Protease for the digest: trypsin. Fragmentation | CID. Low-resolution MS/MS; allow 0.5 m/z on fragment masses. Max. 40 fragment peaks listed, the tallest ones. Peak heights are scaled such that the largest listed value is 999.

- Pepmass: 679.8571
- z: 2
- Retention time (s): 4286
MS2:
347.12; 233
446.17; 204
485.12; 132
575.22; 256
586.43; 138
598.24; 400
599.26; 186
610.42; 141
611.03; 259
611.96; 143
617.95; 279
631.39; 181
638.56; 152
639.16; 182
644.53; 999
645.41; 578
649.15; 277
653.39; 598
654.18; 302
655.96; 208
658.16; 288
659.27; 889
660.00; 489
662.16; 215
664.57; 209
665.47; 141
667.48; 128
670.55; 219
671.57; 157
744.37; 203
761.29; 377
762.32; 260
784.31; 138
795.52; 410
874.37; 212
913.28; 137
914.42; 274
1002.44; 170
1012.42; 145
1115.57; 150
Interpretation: (+57.02)-DALQLWEVTAR
Match confidence: medium
Other possibilities: D(+57.02)ALQLWEVTAR, very low
Measured neutral mass: 1357.700 Da
Annotated peaks, taking the likeliest candidate: 347.12 y3+ | 446.17 y4+ | 485.12 b4+ | 575.22 y5+ | 598.24 b5+ | 599.26 b5+ isotope | 761.29 y6+ | 784.31 b6+ | 874.37 y7+ | 913.28 b7+ | 1002.44 y8+ | 1012.42 b8+ | 1115.57 y9+